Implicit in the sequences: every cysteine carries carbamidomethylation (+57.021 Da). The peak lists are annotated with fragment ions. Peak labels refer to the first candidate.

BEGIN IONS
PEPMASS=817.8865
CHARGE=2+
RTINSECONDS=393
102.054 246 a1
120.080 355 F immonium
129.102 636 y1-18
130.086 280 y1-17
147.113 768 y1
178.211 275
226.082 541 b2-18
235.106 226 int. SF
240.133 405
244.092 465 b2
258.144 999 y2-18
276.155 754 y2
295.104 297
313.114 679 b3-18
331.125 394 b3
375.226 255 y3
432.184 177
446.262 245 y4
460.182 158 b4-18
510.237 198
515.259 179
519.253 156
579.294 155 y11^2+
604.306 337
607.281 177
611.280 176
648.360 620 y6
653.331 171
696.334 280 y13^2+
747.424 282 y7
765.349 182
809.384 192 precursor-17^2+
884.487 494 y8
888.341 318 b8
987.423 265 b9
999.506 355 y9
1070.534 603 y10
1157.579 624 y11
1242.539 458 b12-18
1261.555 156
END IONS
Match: ENSFSADHVTTAVEK, 99%
Modified residues: none | Elemental formula: C69H107N19O27 | Theoretical neutral mass: 1633.7584 Da | Mass error: +0.0 ppm

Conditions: Experimental condition: material: cells. Enzyme: trypsin. The mass spectrometer was Orbitrap Fusion Lumos.